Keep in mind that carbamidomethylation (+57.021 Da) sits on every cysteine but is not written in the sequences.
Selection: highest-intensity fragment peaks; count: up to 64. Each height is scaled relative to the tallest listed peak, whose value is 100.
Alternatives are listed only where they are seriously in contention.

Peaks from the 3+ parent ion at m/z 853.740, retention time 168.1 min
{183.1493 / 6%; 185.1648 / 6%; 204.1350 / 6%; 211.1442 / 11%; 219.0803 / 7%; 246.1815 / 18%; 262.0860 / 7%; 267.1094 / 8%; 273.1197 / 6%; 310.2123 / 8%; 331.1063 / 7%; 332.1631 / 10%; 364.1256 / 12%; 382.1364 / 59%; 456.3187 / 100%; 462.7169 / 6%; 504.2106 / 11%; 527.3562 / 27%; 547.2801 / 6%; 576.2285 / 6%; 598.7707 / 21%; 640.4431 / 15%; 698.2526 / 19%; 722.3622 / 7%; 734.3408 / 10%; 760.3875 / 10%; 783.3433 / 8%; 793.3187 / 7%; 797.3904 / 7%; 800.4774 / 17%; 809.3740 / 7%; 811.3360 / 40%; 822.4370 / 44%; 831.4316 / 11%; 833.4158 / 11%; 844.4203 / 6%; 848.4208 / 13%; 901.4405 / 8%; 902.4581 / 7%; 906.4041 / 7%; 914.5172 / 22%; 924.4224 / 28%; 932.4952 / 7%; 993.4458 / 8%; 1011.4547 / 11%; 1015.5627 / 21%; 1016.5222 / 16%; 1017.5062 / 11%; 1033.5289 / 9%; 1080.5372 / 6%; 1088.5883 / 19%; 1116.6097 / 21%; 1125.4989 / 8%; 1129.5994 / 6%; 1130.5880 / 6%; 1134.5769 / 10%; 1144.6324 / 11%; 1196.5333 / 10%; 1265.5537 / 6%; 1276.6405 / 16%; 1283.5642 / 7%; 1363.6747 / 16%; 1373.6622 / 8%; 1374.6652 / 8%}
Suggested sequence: HEDW[Oxidation]NILSNASCTTNCLAPIVK
ID confidence: 75%
Lower-ranked matches: none found
Precursor neutral mass: 2558.198 Da
Peak labels: {"246.1815": "y2", "456.3187": "y4", "527.3562": "y5", "640.4431": "y6", "800.4774": "y7", "914.5172": "y8", "1015.5627": "y9", "1116.6097": "y10", "1276.6405": "y11", "1363.6747": "y12", "267.1094": "b2", "382.1364": "b3", "698.2526": "b5", "811.3360": "b6", "924.4224": "b7", "462.7169": "b7++", "1011.4547": "b8", "1125.4989": "b9", "1196.5333": "b10", "598.7707": "b10++", "1283.5642": "b11", "1080.5372": "y19-H2O++", "364.1256": "b3-H2O", "906.4041": "b7-H2O", "993.4458": "b8-H2O", "1265.5537": "b11-H2O", "783.3433": "a6", "183.1493": "internal PI-CO", "211.1442": "internal PI", "262.0860": "internal CT", "273.1197": "internal SNA", "310.2123": "internal PIV"}

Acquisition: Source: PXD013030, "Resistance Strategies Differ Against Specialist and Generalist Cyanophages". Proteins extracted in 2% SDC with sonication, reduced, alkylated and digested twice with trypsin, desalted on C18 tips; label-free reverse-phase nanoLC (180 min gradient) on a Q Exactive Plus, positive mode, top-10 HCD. Sample details: organism: Synechococcus; treatment: cyanophage infection. Cleavage enzyme: trypsin. Fragmentation by HCD.